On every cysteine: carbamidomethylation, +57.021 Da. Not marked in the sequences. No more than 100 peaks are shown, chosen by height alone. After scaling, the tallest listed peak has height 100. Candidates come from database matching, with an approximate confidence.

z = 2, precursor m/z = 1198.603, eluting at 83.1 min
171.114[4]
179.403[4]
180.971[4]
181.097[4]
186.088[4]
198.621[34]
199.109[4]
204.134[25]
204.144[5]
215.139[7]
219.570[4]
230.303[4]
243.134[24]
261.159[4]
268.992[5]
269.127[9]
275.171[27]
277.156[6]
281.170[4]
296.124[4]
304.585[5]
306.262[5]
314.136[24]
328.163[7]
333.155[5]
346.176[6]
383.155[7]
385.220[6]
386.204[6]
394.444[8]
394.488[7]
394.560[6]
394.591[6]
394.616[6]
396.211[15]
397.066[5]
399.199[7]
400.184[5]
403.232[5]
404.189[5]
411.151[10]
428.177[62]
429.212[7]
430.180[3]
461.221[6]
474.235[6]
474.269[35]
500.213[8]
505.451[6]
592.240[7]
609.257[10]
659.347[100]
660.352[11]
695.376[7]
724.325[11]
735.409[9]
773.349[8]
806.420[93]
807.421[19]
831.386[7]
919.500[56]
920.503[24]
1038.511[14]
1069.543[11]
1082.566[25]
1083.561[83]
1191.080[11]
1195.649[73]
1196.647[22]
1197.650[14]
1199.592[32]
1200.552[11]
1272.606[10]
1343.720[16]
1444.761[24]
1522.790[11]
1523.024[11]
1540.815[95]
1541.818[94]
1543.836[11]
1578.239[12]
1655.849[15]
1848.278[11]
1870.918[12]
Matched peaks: 204.134 (y2 +GK), 275.171 (y3 +A), 403.232 (y4 +Q), 474.269 (y5 +A), 659.347 (y7 +GQ), 806.420 (y8 +F), 919.500 (y9 +L), 1082.566 (y10 +Y), 1195.649 (y11 +L), 1540.815 (y14 +PTF), 1870.918 (y17 +TDN), 243.134 (b2 +LE), 429.212 (b3 +W), 385.220 (y4-H2O), 386.204 (y4-NH3), 724.325 (b6-H2O), 215.139 (a2), 171.114 (internal PT-CO), 181.097 (internal PT-H2O), 186.088 (internal GQ), 199.109 (internal PT), 261.159 (internal FL), 277.156 (internal LY), 296.124 (internal PTD-H2O), 314.136 (internal PTD), 328.163 (internal QAQ), 333.155 (internal FGQ), 346.176 (internal PTF), 399.199 (internal QAQA), 428.177 (internal PTDN), 500.213 (internal WPTD), 735.409 (internal PTFLYL), 660.352 (y7 isotope), 807.421 (y8 isotope), 920.503 (y9 isotope), 1196.647 (y11 isotope), 1197.650 (y11 2nd isotope), 1541.818 (y14 isotope)
Top hit: LEWPTDNPTFLYLFGQAQAGK (firm)
Mods: none; Explained intensity: 65%; Backbone bonds with an ion: 13 of 20; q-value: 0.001; Observed mass: 2395.191 Da; Peptide ends: one end was not made by the enzyme; Order not shown by the fragments: L1-E2, T5-N7, P8-F10, G15-Q16, G20-K21

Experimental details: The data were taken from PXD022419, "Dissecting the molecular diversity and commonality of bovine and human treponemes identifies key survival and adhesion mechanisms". Recorded for this sample: organism: Treponema phagedenis; material: cell pellet. Protease: trypsin. Instrument: Q Exactive.